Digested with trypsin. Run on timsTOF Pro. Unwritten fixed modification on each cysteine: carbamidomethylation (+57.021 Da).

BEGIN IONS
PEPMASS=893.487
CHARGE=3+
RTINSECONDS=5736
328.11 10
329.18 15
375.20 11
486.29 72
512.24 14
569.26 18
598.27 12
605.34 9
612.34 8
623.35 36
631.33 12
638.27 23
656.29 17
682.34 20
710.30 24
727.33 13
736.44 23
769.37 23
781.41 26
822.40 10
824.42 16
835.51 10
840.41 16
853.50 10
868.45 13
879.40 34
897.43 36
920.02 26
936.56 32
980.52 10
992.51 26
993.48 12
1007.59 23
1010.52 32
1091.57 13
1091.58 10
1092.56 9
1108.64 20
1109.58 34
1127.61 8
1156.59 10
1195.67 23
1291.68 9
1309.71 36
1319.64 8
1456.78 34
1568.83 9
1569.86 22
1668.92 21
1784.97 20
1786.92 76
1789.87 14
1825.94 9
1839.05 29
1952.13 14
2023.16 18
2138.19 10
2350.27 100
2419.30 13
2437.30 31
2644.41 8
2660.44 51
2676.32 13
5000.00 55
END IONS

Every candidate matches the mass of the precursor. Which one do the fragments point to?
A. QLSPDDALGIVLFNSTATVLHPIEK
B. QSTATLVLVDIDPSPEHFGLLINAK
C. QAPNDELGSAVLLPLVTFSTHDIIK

QLSPDDALGIVLFNSTATVLHPIEK (A).

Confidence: 99%
Interpreted peaks:
y4 486.29
y5 +H 623.35
y6 +L 736.44
y7 +V 835.51
y8 +T 936.56
y9 +A 1007.59
y10 +T 1108.64
y11 +S 1195.67
y12 +N 1309.71
y13 +F 1456.78
y14 +L 1569.86
y15 +V 1668.92
y17 +GI 1839.05
y17^2+ 920.02
y18 +L 1952.13
y19 +A 2023.16
y20 +D 2138.19
y22 +PD 2350.27
y23 +S 2437.30
b3 +QLS 329.18
b6 +PDD 656.29
b7 +A 727.33
b8 +L 840.41
b9 +G 897.43
b10 +I 1010.52
b11 +V 1109.58
y5-H2O 605.34
y23-H2O 2419.30
b6-H2O 638.27
b7-NH3 710.30
b8-H2O 822.40
b10-H2O 992.51
b10-NH3 993.48
b11-H2O 1091.57
b11-NH3 1092.56
b18-H2O 1825.94
PDD internal 328.11
LFN internal 375.20
PDDAL internal 512.24